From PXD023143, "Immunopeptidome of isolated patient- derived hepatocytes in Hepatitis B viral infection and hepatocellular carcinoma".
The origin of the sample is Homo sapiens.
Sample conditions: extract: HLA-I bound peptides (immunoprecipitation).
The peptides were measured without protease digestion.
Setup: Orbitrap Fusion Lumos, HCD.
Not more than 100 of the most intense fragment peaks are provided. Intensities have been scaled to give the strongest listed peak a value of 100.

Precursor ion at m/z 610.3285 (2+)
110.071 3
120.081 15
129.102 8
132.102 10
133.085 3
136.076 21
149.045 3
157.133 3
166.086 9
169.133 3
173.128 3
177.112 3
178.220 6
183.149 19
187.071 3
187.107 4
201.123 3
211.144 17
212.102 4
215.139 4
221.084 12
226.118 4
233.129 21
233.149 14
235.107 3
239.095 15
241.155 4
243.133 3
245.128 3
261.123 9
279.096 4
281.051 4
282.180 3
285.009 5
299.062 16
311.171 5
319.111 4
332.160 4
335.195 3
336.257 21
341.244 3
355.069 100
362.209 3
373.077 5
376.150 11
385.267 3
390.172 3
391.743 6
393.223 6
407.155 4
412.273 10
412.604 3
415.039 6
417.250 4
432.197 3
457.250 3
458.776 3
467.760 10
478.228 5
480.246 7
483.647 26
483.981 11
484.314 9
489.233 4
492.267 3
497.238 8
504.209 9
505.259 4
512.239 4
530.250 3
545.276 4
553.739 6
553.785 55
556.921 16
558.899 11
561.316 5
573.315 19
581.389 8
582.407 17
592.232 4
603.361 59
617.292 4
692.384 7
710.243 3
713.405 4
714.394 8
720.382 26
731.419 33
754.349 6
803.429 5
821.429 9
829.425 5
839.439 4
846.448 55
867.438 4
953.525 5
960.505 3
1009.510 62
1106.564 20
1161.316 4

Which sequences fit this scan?
LPYDQPLRAF
Chance of being right: 0.99
Also possible: none found

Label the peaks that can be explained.
| m/z | ion |
|---|---|
| 1009.510 | y_8 |
| 603.361 | y_5 |
| 553.785 | y_9^2 |
| 846.448 | y_7 |
| 731.419 | y_6 |
| 136.076 | imm Y |
| 1106.564 | y_9 |
| 183.149 | a_2 |
| 211.144 | b_2 |
| 120.081 | imm F |
| 376.150 | internal PYD |
| 504.209 | internal PYDQ |
| 166.086 | y_1 |
| 714.394 | y_6-NH3 |
| 393.223 | y_3 |
| 829.425 | y_7-NH3 |
| 505.259 | y_8^2 |
| 617.292 | b_5 |
| 489.233 | b_4 |
| 545.276 | y_9-NH3^2 |
| 407.155 | internal YDQ |
| 492.267 | b_8^2 |

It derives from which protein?
Probable serine carboxypeptidase CPVL (CPVL, Q9H3G5), residues 450 to 459.